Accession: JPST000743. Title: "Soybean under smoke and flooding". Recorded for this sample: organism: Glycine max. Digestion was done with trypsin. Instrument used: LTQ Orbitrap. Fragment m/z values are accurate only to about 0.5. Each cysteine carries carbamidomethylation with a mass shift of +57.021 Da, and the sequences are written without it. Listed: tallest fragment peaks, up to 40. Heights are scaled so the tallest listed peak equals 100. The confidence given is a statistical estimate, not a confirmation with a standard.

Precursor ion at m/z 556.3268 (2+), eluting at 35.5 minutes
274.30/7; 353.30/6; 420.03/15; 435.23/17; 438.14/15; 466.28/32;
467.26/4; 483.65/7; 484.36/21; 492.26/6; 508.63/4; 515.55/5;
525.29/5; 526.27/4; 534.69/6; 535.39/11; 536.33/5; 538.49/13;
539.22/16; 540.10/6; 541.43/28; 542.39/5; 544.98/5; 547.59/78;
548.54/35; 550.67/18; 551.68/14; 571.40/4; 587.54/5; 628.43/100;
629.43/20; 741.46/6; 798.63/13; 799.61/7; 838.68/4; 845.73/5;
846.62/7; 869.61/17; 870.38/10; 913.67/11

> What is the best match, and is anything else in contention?
ELAGISPGLVR
ID confidence: secure

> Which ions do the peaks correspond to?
[(628.43, "y(6)+"), (547.59, "prec-H2O++"), (466.28, "b(5)-H2O+"), (541.43, "y(5)+"), (484.36, "b(5)+"), (629.43, "y(6)+ iso1"), (435.23, "y(9)++"), (869.61, "y(9)+"), (798.63, "y(8)+"), (799.61, "y(8)+ iso1"), (274.30, "y(2)+"), (353.30, "b(4)-H2O+"), (741.46, "y(7)+"), (542.39, "y(5)+ iso1"), (838.68, "b(9)+"), (467.26, "b(5)-H2O+ iso1"), (571.40, "b(6)+")]

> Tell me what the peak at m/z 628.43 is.
m/z 628.43 is y(6)+: the last 6 residues (SPGLVR), charge 1+.

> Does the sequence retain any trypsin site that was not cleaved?
No site was missed.

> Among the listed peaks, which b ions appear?
b5, b6 and b9.